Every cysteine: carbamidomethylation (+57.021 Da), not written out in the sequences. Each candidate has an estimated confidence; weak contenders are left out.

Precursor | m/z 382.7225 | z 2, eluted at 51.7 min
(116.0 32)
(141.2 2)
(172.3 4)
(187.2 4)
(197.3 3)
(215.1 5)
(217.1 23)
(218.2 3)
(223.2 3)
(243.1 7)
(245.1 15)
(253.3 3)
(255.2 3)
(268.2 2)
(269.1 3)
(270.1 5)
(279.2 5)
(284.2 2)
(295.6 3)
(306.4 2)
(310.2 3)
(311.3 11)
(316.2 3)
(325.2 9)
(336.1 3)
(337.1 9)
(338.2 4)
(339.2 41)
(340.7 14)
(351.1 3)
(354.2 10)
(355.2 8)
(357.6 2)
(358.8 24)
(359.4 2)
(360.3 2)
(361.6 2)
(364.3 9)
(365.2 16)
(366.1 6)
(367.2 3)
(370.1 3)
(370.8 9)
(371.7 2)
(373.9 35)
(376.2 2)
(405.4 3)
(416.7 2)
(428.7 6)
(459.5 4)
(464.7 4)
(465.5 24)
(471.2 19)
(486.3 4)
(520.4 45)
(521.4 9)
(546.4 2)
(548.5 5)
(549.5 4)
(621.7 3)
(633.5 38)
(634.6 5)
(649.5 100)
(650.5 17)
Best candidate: MLFAGIL - weak
Fragment matches: 520.4 = y5, 633.5 = y6, 217.1 = a2, 364.3 = a3, 245.1 = b2 or y2, 373.9 = p-H2O++, 521.4 = y5 M+1, 634.6 = y6 M+1

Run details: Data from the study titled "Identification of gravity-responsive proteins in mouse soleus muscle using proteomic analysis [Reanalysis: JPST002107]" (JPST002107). The biological material was derived from Mus musculus. Proteins were proteolysed with trypsin. MS/MS on LTQ Orbitrap Elite, fragmentation by CID. Expect fragment mass errors of up to 0.5 m/z.